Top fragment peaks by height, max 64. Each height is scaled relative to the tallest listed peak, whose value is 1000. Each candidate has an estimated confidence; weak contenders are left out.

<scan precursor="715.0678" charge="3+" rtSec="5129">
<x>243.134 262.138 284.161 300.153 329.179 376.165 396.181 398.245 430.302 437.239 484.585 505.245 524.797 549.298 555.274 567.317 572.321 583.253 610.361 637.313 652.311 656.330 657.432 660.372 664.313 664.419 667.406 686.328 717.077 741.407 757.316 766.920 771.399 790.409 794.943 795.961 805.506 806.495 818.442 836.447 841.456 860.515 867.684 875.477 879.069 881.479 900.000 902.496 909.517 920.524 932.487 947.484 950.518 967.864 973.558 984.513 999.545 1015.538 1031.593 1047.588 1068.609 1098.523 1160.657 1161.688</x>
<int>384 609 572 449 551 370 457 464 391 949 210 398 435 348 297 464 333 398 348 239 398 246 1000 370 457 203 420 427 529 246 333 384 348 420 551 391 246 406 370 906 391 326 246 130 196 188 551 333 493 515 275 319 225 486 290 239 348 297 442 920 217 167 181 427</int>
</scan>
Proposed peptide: GIGTPEPIAFLENFNILGLK
Confidence: strong
Modifications: none
Chemical formula: C101H159N23O28
Mass error: +4.2 ppm
Share of listed intensity explained: 25%
Bond coverage: 7 of 19
Protein's organism: Flavobacterium johnsoniae
Observed mass: 2142.182 Da
Order not fixed by the main ion series: G1-T4, P5-E6, P7-A9, E12-F14, N15-I16, L17-K20
Peak labels: 430.302 = y4 | 657.432 = y6 | 1047.588 = y9 | 1160.657 = y10 | 794.943 = y14^2+ | 329.179 = b4 | 555.274 = b6 | 836.447 = b9 | 572.321 = y10-17^2+ | 818.442 = b9-18 | 437.239 = internal-PEPI

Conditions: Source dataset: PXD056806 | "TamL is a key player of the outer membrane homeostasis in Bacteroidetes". The sample was obtained from Flavobacterium johnsoniae. Sample conditions: medium: CYE medium. Protein cleavage by trypsin. The measurements were made on timsTOF Pro.